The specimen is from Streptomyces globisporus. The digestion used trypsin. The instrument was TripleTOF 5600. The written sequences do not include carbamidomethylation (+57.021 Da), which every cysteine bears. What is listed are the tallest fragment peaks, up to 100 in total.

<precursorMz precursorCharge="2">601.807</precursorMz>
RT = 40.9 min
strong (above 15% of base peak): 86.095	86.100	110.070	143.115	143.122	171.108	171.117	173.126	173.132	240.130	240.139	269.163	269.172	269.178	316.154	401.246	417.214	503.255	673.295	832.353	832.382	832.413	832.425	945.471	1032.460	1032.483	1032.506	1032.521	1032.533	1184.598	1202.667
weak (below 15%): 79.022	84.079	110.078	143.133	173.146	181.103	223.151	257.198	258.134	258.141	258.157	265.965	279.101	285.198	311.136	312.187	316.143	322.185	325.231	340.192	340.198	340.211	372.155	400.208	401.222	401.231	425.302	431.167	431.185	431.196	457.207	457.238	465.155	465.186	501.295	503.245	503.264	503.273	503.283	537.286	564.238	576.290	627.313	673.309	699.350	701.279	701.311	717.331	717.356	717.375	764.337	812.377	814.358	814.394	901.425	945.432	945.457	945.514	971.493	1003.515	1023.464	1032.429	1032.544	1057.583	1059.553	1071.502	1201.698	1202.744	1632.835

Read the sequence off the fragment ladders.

Precursor neutral mass is 1201.599 Da (m/z 601.807, charge state 2+).

y series, C-terminal end first, starting from the mass of water plus a proton (19.018):
y2 269.163: +250.145 = a gap consistent with H + L/I
y3 340.198: +71.035 = A
y4 503.264: +163.066 = Y
y6 717.356: +214.092 = a gap consistent with D + V
y7 832.382: +115.026 = D
y8 945.471: +113.089 = L/I
y9 1032.506: +87.035 = S
Intact peptide (MH+) less the final y ion: 170.10 = a gap consistent with A + V, or G + L/I

b series, read from the N-terminus, beginning at a proton (1.007):
b 258.141: +257.134 = a gap consistent with A + W, or E + K, or R + T
b 1071.502: +813.361 = a gap that this step does not resolve
Difference between MH+ less water and the last b ion: 113.09 = L/I

Across the two ladders, b 1071.502 to the complement of y 269.163: 137.05 = H

These singly charged ions give only part of the sequence: [170.10]SLD[214.092]YAHL. Mass does not tell L from I, so L stands for either.

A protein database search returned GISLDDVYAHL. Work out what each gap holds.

- GI: calculated 170.106, observed 170.10
- DV: calculated 214.095, observed 214.092
The whole peptide comes to 1201.598 Da, against 1201.599 measured.

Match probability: 99%
Fragment ions: y2 = 269.16; y3 = 340.20; y4 = 503.26; y6 = 717.36; y7 = 832.38; y8 = 945.47; y9 = 1032.51; b3 = 258.14; b10 = 1071.50; y3-H2O = 322.19; y6-H2O = 699.35; y7-H2O = 814.36; b3-H2O = 240.13; L/I immonium = 86.10; H immonium = 110.07